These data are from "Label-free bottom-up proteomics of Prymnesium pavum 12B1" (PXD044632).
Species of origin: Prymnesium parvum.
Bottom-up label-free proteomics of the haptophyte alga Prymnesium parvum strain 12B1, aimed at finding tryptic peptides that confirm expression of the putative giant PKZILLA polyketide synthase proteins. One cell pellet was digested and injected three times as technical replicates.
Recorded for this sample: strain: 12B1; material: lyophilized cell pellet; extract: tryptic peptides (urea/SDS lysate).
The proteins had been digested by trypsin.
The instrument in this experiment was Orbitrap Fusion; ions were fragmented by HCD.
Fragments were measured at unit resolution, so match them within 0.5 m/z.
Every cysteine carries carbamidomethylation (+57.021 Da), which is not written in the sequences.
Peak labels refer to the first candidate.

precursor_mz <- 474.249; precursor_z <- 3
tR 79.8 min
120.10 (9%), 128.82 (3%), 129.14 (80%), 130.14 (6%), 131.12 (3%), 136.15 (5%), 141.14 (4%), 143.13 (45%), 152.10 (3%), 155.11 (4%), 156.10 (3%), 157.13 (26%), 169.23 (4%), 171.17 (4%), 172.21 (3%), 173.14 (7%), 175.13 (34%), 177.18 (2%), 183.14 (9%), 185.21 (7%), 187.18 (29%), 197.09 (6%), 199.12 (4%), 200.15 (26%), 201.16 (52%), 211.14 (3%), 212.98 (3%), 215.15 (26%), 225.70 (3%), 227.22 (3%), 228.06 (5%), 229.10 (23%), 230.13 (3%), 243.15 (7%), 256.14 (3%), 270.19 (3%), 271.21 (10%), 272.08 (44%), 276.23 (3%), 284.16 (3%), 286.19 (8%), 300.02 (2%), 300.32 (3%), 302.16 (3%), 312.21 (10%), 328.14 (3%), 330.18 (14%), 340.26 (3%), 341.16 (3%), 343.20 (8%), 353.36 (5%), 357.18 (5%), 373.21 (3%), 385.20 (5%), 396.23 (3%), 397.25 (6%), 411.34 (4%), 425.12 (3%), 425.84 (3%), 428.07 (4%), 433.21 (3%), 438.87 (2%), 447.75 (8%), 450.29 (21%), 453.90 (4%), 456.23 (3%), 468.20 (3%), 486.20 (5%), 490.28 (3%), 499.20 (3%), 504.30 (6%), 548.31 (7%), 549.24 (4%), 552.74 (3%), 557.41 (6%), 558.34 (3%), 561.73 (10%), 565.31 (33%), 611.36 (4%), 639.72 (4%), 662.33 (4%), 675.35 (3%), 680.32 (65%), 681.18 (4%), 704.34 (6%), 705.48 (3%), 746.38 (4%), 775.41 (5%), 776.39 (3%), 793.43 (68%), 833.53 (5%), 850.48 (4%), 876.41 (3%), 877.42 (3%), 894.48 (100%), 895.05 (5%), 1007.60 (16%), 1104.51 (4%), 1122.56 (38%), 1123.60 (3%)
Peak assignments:
y(1) +R	175.13
y(3) +FK	450.29
y(4) +D	565.31
y(5) +D	680.32
y(6) +L	793.43
y(7) +T	894.48
y(7) 2+	447.75
y(8) +L	1007.60
y(8) 2+	504.30
y(9) +D	1122.56
y(9) 2+	561.73
y(10) 2+ +V	611.36
y(12) 2+ +AG	675.35
b(2) +AA	143.13
b(3) +G	200.15
y(1)-H2O	157.13
y(2)-NH3	286.19
y(4)-NH3	548.31
y(5)-H2O	662.33
b(5)-H2O	396.23
a(4)	271.21
imm(F)	120.10
y(4)-NH3 isotope	549.24
y(5) isotope	681.18
y(9) isotope	1123.60
Sequence: AAGVDLTLDDFKR (99%)
Calculated monoisotopic mass: 1419.7358 Da
Share of listed intensity explained: 51%
Organism: Prymnesium parvum
Precursor neutral mass: 1419.725 Da